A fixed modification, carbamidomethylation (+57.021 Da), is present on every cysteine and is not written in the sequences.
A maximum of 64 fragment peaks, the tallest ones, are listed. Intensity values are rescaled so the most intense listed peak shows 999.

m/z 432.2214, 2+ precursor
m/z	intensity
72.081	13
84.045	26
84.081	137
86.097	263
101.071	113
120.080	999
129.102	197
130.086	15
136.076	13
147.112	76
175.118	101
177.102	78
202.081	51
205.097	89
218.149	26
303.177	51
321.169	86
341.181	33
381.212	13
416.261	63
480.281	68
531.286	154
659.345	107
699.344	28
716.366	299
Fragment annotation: 84.045 Imm-Q-NH3, 86.097 Imm-L/I, 101.071 Imm-Q, 120.080 Imm-F, 175.118 y1+, 177.102 a2+, 205.097 b2+, 303.177 y2+, 321.169 y5-H2O++, 416.261 y3+, 531.286 y4+, 659.345 y5+, 699.344 y6-NH3+, 716.366 y6+
Top hit: FGQDIQR, probability 0.99
Modified residues: none | Formula: C37H58N12O12 | Calculated monoisotopic mass: 862.4297 Da | Error: -1.7 ppm | Matched intensity: 79% | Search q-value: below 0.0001 | Protein match: D-amino acid dehydrogenase 2 (dadA2, Q88CB1) | Measured neutral mass: 862.428 Da

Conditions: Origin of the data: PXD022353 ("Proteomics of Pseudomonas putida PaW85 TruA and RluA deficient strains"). The sample analysed here came from Pseudomonas putida KT2440. Experimental condition: strain: PaW85 (KT2440 isogenic); material: whole cells; genotype: rluA deletion; medium: M9 glucose + casamino acids; time: mid-log phase. Proteins were digested with trypsin. Measurements were performed with LTQ Orbitrap XL as the instrument.